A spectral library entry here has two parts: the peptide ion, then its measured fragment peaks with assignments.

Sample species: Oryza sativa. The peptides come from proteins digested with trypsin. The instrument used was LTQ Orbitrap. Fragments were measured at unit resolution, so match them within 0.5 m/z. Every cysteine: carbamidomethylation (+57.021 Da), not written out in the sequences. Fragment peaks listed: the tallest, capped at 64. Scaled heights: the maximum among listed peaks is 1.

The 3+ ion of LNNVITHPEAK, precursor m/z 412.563
1. 183.1 Th, 0.045
2. 186.1 Th, 0.039
3. 211.1 Th, 0.084 = b2-17
4. 218.2 Th, 0.104 = y2
5. 223.1 Th, 0.270
6. 227.6 Th, 0.041
7. 228.2 Th, 0.125 = b2 or y6^3+
8. 251.1 Th, 0.093
9. 326.2 Th, 0.047
10. 331.2 Th, 0.037
11. 341.7 Th, 0.137 = y6^2+
12. 342.3 Th, 0.039
13. 363.4 Th, 0.066
14. 377.0 Th, 0.169
15. 378.3 Th, 0.049
16. 382.8 Th, 0.036
17. 390.9 Th, 0.055
18. 394.2 Th, 0.069
19. 395.1 Th, 0.066
20. 396.2 Th, 0.078
21. 397.0 Th, 0.041
22. 398.3 Th, 0.584 = y7^2+
23. 399.1 Th, 0.101
24. 400.2 Th, 0.115
25. 401.2 Th, 0.807
26. 402.7 Th, 0.119
27. 403.3 Th, 0.106
28. 404.2 Th, 0.046
29. 405.7 Th, 0.082
30. 424.1 Th, 0.070
31. 434.2 Th, 0.057
32. 441.2 Th, 0.136 = b4
33. 442.6 Th, 0.066
34. 444.1 Th, 0.121 = y4
35. 447.9 Th, 0.157 = y8^2+
36. 452.9 Th, 0.046
37. 486.9 Th, 0.047
38. 487.8 Th, 0.060
39. 491.5 Th, 0.037
40. 492.5 Th, 1.000
41. 493.5 Th, 0.077
42. 496.6 Th, 0.068
43. 497.5 Th, 0.061
44. 501.2 Th, 0.079
45. 504.8 Th, 0.992 = y9^2+
46. 509.9 Th, 0.200 = b9^2+
47. 517.8 Th, 0.195
48. 518.7 Th, 0.070
49. 520.2 Th, 0.040
50. 534.8 Th, 0.043
51. 535.8 Th, 0.077
52. 543.6 Th, 0.074
53. 544.6 Th, 0.096
54. 552.3 Th, 0.042
55. 553.3 Th, 0.195
56. 561.7 Th, 0.752 = y10^2+
57. 562.5 Th, 0.068
58. 566.5 Th, 0.070
59. 567.4 Th, 0.069
60. 574.1 Th, 0.057
61. 578.5 Th, 0.068
62. 581.3 Th, 0.074 = y5
63. 682.3 Th, 0.101 = y6
64. 795.5 Th, 0.141 = y7
Estimated confidence: very strong

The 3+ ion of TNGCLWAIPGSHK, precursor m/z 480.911
1. 171.9 Th, 0.017
2. 198.9 Th, 0.023
3. 216.1 Th, 0.060 = b2
4. 254.2 Th, 0.126
5. 263.3 Th, 0.313 = y5^2+
6. 319.8 Th, 0.035 = y6^2+
7. 343.6 Th, 0.021
8. 355.2 Th, 0.017
9. 366.7 Th, 0.024 = b6^2+
10. 379.4 Th, 0.044
11. 390.1 Th, 0.017
12. 393.6 Th, 0.020
13. 402.2 Th, 0.052 = b7^2+
14. 407.3 Th, 0.019
15. 424.1 Th, 0.017
16. 427.8 Th, 0.050
17. 428.9 Th, 0.112
18. 435.6 Th, 0.024
19. 445.1 Th, 0.063
20. 448.3 Th, 0.078 = y8^2+
21. 449.9 Th, 0.054
22. 452.1 Th, 0.021
23. 455.6 Th, 0.017
24. 458.7 Th, 0.085 = b8^2+
25. 459.9 Th, 0.023
26. 462.1 Th, 0.025
27. 463.3 Th, 0.096
28. 469.0 Th, 0.094
29. 471.2 Th, 0.035
30. 471.9 Th, 0.031
31. 505.0 Th, 0.027 = y9^2+
32. 507.3 Th, 0.052
33. 509.4 Th, 0.025
34. 525.4 Th, 1.000 = y5
35. 526.3 Th, 0.064 = y5 isotope
36. 569.7 Th, 0.018
37. 584.7 Th, 0.044
38. 587.2 Th, 0.022
39. 613.4 Th, 0.769 = y11^2+
40. 614.4 Th, 0.027
41. 628.2 Th, 0.025
42. 638.4 Th, 0.041 = y6
43. 642.8 Th, 0.064
44. 647.8 Th, 0.033 = b12^2+
45. 652.8 Th, 0.093
46. 653.5 Th, 0.019
47. 656.4 Th, 0.017
48. 662.1 Th, 0.071
49. 670.4 Th, 0.063 = y12^2+
50. 671.3 Th, 0.044
51. 676.0 Th, 0.020
52. 701.3 Th, 0.031
53. 709.3 Th, 0.049 = y7
54. 715.3 Th, 0.030
55. 732.0 Th, 0.020
56. 732.7 Th, 0.022
57. 768.4 Th, 0.042
58. 785.3 Th, 0.128 = b7-18
59. 786.2 Th, 0.190
60. 787.2 Th, 0.020
61. 803.2 Th, 0.359 = b7
62. 898.2 Th, 0.054
63. 899.2 Th, 0.083
64. 916.4 Th, 0.066 = b8
Estimated confidence: very strong

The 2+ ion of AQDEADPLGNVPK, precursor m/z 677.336
1. 200.3 Th, 0.033
2. 226.3 Th, 0.058
3. 244.2 Th, 0.140 = y2
4. 301.2 Th, 0.051
5. 315.0 Th, 0.064 = b3
6. 343.4 Th, 0.088 = y3
7. 372.1 Th, 0.081
8. 386.8 Th, 0.043
9. 399.3 Th, 0.084
10. 426.1 Th, 0.044 = b4-18
11. 427.2 Th, 0.038
12. 431.2 Th, 0.067
13. 444.0 Th, 0.069 = b4
14. 446.4 Th, 0.038
15. 448.4 Th, 0.034
16. 455.2 Th, 0.033
17. 457.3 Th, 0.042 = y4
18. 482.7 Th, 0.043
19. 487.4 Th, 0.081
20. 491.7 Th, 0.037
21. 514.3 Th, 0.159 = y5
22. 515.2 Th, 0.130
23. 520.3 Th, 0.032 = y10^2+
24. 548.8 Th, 0.043
25. 583.9 Th, 0.043
26. 590.3 Th, 0.180
27. 591.0 Th, 0.064
28. 612.2 Th, 0.062 = b6-18
29. 613.2 Th, 0.057
30. 620.9 Th, 0.141
31. 627.2 Th, 0.042 = y6
32. 630.2 Th, 0.529 = b6
33. 634.1 Th, 0.036
34. 649.8 Th, 0.042
35. 655.2 Th, 0.069
36. 658.5 Th, 0.137
37. 659.6 Th, 0.491
38. 660.5 Th, 0.141
39. 667.8 Th, 0.182
40. 698.3 Th, 0.033
41. 699.2 Th, 0.051 = a7
42. 707.4 Th, 0.093 = y7-17
43. 724.2 Th, 0.939 = y7
44. 791.6 Th, 0.034
45. 795.2 Th, 0.040
46. 798.2 Th, 0.034
47. 839.3 Th, 0.552 = y8
48. 840.2 Th, 0.189
49. 897.4 Th, 0.091 = b9
50. 910.4 Th, 0.443 = y9
51. 933.7 Th, 0.044
52. 936.7 Th, 0.041
53. 980.1 Th, 0.054
54. 982.1 Th, 0.133
55. 993.9 Th, 0.065
56. 1011.3 Th, 0.126 = b10
57. 1018.6 Th, 0.039
58. 1039.3 Th, 0.207 = y10
59. 1092.6 Th, 0.068
60. 1093.2 Th, 0.159
61. 1110.3 Th, 0.554 = b11
62. 1136.5 Th, 0.045 = y11-18
63. 1154.3 Th, 1.000 = y11
64. 1240.9 Th, 0.049
Estimated confidence: very strong

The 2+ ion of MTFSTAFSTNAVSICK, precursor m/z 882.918
1. 307.2 Th, 0.149 = y2
2. 420.4 Th, 0.144 = y3
3. 475.3 Th, 0.220
4. 507.3 Th, 1.000 = y4
5. 603.3 Th, 0.242
6. 606.5 Th, 0.137 = y5
7. 616.4 Th, 0.102
8. 621.3 Th, 0.137 = b6-18
9. 702.4 Th, 0.106
10. 758.0 Th, 0.131 = y14-18^2+
11. 768.1 Th, 0.457
12. 776.2 Th, 0.128
13. 777.4 Th, 0.123
14. 786.2 Th, 0.145 = b7
15. 791.5 Th, 0.187 = y7
16. 805.1 Th, 0.126
17. 844.0 Th, 0.141
18. 856.0 Th, 0.117
19. 861.7 Th, 0.247
20. 864.9 Th, 0.458
21. 866.0 Th, 0.746
22. 927.5 Th, 0.132
23. 943.6 Th, 0.121
24. 961.3 Th, 0.236
25. 979.5 Th, 0.774 = y9
26. 1121.9 Th, 0.120
27. 1126.4 Th, 0.712 = y10
28. 1127.5 Th, 0.179 = y10 isotope
29. 1150.8 Th, 0.258
30. 1159.4 Th, 0.162 = b11
31. 1197.7 Th, 0.153 = y11
32. 1222.4 Th, 0.310
33. 1240.5 Th, 0.259 = b12-18
34. 1241.4 Th, 0.133 = b12-18 isotope
35. 1258.4 Th, 0.568 = b12
36. 1290.4 Th, 0.110
37. 1302.3 Th, 0.107
38. 1336.5 Th, 0.126
39. 1360.2 Th, 0.166
40. 1458.3 Th, 0.229
41. 1618.5 Th, 0.129 = b15
42. 1619.6 Th, 0.136 = b15 isotope
Estimated confidence: very strong

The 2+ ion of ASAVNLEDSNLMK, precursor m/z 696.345
1. 212.1 Th, 0.035 = b3-18
2. 230.0 Th, 0.036 = b3
3. 278.2 Th, 0.054 = y2
4. 301.2 Th, 0.083 = a4
5. 329.2 Th, 0.088 = b4
6. 391.3 Th, 0.045 = y3
7. 398.3 Th, 0.028
8. 425.4 Th, 0.044
9. 426.2 Th, 0.138 = b5-17
10. 440.2 Th, 0.030
11. 443.2 Th, 0.092 = b5
12. 467.1 Th, 0.032
13. 493.3 Th, 0.038
14. 505.3 Th, 0.068 = y4
15. 511.2 Th, 0.090
16. 521.2 Th, 0.065
17. 538.1 Th, 0.089 = b6-18
18. 539.2 Th, 0.191 = b6-17
19. 556.2 Th, 0.164 = b6
20. 557.6 Th, 0.037
21. 582.0 Th, 0.079 = y10^2+
22. 592.3 Th, 0.167 = y5
23. 596.0 Th, 0.026
24. 608.8 Th, 0.076
25. 617.2 Th, 0.110 = y11^2+
26. 630.5 Th, 0.035
27. 631.5 Th, 0.038
28. 652.3 Th, 0.061
29. 660.9 Th, 0.031 = y12^2+
30. 667.2 Th, 0.059 = b7-18
31. 668.3 Th, 0.151 = b7-17
32. 670.4 Th, 0.034
33. 672.3 Th, 0.027
34. 678.4 Th, 0.045
35. 679.1 Th, 0.107
36. 685.3 Th, 0.048 = b7
37. 687.3 Th, 0.051 = precursor-18^2+
38. 707.4 Th, 0.130 = y6
39. 742.3 Th, 0.027
40. 743.6 Th, 0.031
41. 790.3 Th, 0.040
42. 800.3 Th, 0.070 = b8
43. 818.5 Th, 0.067
44. 819.4 Th, 0.035
45. 836.4 Th, 1.000 = y7
46. 837.5 Th, 0.112 = y7 isotope
47. 845.7 Th, 0.028
48. 887.4 Th, 0.043 = b9
49. 949.4 Th, 0.428 = y8
50. 950.4 Th, 0.079 = y8 isotope
51. 1001.5 Th, 0.029 = b10
52. 1045.6 Th, 0.039 = y9-18
53. 1046.5 Th, 0.063 = y9-17
54. 1063.4 Th, 0.882 = y9
55. 1064.5 Th, 0.116 = y9 isotope
56. 1079.2 Th, 0.027
57. 1096.6 Th, 0.057 = b11-18
58. 1097.4 Th, 0.075 = b11-17
59. 1114.4 Th, 0.142 = b11
60. 1162.5 Th, 0.084 = y10
61. 1227.3 Th, 0.037
62. 1228.4 Th, 0.087 = b12-17
63. 1233.5 Th, 0.037 = y11
64. 1245.4 Th, 0.126 = b12
Estimated confidence: very strong